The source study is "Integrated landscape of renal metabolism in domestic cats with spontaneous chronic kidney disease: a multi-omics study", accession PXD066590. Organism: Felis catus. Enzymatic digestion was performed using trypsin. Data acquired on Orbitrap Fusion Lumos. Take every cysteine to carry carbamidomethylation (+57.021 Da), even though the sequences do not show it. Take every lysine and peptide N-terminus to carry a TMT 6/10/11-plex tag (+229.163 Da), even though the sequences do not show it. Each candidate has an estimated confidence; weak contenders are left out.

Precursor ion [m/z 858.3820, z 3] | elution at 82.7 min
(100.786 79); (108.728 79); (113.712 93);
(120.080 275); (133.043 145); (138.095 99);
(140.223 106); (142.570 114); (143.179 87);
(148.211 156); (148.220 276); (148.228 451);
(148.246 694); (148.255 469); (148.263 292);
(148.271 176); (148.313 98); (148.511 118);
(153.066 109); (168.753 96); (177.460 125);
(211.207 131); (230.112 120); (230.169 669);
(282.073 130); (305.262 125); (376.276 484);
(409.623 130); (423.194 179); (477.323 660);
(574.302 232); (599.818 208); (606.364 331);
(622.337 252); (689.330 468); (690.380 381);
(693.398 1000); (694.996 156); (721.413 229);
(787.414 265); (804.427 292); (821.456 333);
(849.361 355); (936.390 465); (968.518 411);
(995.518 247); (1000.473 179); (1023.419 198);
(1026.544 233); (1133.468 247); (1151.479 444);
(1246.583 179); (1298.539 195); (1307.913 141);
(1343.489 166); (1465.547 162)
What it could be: {"TENDCSSQFCM(ox)FQSETK": 0.99}
Calculated mass: 2572.1286 Da | Precursor error: -1.7 ppm | Matched intensity: 50% | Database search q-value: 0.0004 | Source protein: Serotransferrin (TF, A0ABI7XZV6) | Location: 640-656 | Taxon: Felis catus | Neutral mass: 2572.124 Da | Order not shown by the fragments: T1-N3, C10-M11
Assigned peaks:
* 120.080 = imm(F)
* 133.043 = imm(C(cam))
* 230.169 = cleaved tag
* 376.276 = y1
* 477.323 = y2
* 574.302 = b3
* 606.364 = y3
* 689.330 = b4
* 693.398 = y4
* 804.427 = y5-NH3
* 821.456 = y5
* 849.361 = b5
* 936.390 = b6
* 968.518 = y6
* 1023.419 = b7
* 1133.468 = b8-H2O
* 1151.479 = b8
* 1298.539 = b9